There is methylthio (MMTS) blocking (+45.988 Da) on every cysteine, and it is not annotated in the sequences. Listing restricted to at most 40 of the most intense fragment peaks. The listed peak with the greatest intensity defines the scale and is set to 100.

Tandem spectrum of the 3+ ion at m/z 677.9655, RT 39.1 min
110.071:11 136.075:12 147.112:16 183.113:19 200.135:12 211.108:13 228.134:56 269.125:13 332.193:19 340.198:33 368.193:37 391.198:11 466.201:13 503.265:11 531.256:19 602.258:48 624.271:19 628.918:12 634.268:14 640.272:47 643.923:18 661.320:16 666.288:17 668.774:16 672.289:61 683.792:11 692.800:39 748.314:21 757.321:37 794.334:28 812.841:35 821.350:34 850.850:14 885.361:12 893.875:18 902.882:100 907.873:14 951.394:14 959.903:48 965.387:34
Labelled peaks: 147.11 is y1, 332.19 is y3, 794.33 is y7, 466.20 is y8(2+), 624.27 is y11(2+), 692.80 is y12(2+), 757.32 is y13(2+), 821.35 is y14(2+), 902.88 is y15(2+), 602.26 is y15(3+), 959.90 is y16(2+), 640.27 is y16(3+), 228.13 is b2, 391.20 is b3, 850.85 is b14(2+), 907.87 is b15(2+), 683.79 is y12-H2O(2+), 748.31 is y13-H2O(2+), 812.84 is y14-NH3(2+), 893.88 is y15-H2O(2+), 951.39 is y16-NH3(2+), 211.11 is b2-NH3, 672.29 is prec-NH3(3+), 110.07 is immonium H, 136.08 is immonium Y
Peptide call: LNYQEHTNTHDMTDNAK
Probability correct: 0.99
Modifications: none; Molecular formula: C83H126N26O32S; Mass error: -0.3 ppm; Intensity explained: 72%; Cleavages seen: 11 of 16; Protein: Endoribonuclease (HPBE_LOCUS12292, A0A183FVF8); Protein positions: 52-68; Taxon: Heligmosomoides polygyrus; Precursor neutral mass: 2030.875 Da

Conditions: Sample source (organism): Heligmosomoides polygyrus bakeri. Sample details: material: excretory-secretory products; time: L4 stage (6 days post infection). The proteins were cleaved with trypsin. Spectrometer: LTQ Orbitrap Elite.